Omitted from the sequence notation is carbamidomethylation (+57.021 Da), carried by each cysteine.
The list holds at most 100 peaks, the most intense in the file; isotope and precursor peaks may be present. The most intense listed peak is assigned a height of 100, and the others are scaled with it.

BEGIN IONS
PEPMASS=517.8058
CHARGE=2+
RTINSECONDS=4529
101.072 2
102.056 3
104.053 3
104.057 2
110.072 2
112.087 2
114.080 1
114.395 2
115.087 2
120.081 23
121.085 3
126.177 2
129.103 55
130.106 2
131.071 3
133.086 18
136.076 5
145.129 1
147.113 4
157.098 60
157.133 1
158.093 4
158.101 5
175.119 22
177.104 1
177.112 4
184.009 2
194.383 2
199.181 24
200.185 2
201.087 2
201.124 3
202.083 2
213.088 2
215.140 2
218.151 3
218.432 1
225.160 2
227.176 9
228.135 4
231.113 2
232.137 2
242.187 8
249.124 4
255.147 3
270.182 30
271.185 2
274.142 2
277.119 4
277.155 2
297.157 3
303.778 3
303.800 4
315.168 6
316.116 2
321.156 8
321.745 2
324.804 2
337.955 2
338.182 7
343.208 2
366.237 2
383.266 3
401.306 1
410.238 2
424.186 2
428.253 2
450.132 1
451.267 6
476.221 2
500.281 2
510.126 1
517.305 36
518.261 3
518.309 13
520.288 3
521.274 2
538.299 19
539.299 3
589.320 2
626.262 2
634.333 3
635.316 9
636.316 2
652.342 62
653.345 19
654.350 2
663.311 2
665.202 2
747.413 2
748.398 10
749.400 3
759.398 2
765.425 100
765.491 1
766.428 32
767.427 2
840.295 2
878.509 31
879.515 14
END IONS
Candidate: [+43.0058]-LIINSLYR (confidence 90%)
Formula: C47H79N13O13 | Error: +4.8 ppm | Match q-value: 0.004 | Protein match: Endoplasmin-like (LOC116304863, A0A6P8IX34) | Protein positions: 95-102 | Neutral mass: 1033.597 Da | Order not shown by the fragments: none
Fragment ions:
112.087 immonium R-NH3
129.103 a1
130.106 a1 iso1
136.076 immonium Y
157.098 b1
158.093 y1-NH3
158.101 b1 iso1
175.119 y1
199.181 int(II-CO)
200.185 int(II-CO) iso1
201.124 int(SL)
202.083 int(NS)
227.176 int(II)
228.135 int(IN)
242.187 a2
270.182 b2
271.185 b2 iso1
277.155 int(LY)
297.157 int(INS-H2O)
315.168 int(INS)
321.156 y2-NH3
338.182 y2
383.266 b3
428.253 int(IINS)
451.267 y3
520.288 y4-H2O
521.274 y4-NH3
538.299 y4
539.299 y4 iso1
634.333 y5-H2O
635.316 y5-NH3
636.316 y5-NH3 iso1
652.342 y5
653.345 y5 iso1
654.350 y5 iso2
747.413 y6-H2O
748.398 y6-NH3
749.400 y6-NH3 iso1
765.425 y6
766.428 y6 iso1
767.427 y6 iso2
878.509 y7
879.515 y7 iso1

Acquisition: The biological material was derived from Actinia fragacea. Sample conditions: extract: SDT buffer protein extract, trypsin digest. The proteins had been digested by trypsin. Spectra from Q Exactive HF, fragmentation method HCD.